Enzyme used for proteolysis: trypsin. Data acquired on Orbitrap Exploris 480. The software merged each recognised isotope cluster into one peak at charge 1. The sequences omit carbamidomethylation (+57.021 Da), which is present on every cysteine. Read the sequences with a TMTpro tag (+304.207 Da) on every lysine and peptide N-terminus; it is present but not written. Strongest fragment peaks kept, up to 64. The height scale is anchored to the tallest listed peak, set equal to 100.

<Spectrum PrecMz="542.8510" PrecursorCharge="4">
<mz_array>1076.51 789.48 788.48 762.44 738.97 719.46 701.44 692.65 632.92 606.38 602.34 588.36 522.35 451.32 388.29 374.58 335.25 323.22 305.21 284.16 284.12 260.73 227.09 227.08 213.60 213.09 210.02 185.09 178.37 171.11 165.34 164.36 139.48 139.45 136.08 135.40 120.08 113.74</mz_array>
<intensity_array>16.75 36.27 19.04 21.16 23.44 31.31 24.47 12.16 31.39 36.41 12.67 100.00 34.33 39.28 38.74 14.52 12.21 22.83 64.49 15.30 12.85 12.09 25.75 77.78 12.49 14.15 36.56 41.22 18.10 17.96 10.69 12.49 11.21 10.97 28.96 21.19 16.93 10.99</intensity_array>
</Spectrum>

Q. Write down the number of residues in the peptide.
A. The peptide is 12 residues long.

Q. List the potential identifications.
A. TLSIIKPDAVAK 0.99

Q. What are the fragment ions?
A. 284.12 = int(PDA) | 305.21 = whole tag | 451.32 = y1 | 522.35 = y2 | 588.36 = b3-H2O | 606.38 = b3 | 632.92 = b6(2+) | 701.44 = b4-H2O | 719.46 = b4 | 738.97 = b8(2+) | 789.48 = y5-H2O

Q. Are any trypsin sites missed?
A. The peptide contains none.

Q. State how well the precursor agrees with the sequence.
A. theoretical_mz=542.8513; error=-0.6 ppm.

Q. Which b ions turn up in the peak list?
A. b3, b4, b6 and b8.

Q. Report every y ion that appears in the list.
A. y1 and y2.